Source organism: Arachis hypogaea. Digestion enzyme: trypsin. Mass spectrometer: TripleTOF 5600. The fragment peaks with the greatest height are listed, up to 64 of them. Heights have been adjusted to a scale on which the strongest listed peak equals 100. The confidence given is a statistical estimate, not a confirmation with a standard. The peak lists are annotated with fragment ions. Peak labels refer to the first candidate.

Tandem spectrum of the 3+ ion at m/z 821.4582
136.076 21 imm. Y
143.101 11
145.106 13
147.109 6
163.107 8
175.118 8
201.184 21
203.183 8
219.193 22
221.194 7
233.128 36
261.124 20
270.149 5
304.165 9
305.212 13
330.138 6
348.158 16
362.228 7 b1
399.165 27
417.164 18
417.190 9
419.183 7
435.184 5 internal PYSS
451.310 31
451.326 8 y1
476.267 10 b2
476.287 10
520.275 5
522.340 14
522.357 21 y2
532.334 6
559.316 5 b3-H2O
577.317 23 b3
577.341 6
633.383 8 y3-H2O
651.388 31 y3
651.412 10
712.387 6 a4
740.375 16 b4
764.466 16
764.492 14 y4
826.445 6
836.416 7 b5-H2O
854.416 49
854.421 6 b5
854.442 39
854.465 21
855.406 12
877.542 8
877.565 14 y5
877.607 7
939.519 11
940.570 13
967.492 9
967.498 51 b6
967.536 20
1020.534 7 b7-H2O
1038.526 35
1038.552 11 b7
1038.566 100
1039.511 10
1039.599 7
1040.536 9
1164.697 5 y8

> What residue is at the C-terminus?
That is lysine (K).

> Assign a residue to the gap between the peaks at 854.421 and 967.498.
Observed 113.077, residue mass 113.084, matched to leucine or isoleucine (L/I).

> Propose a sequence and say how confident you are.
{"[+304.2054]-GNTYNIAPYSSILLEAK[+304.2054]": 0.99}

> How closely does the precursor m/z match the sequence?
The theoretical value, m/z 821.4632, yields a relative error of -6.1 ppm.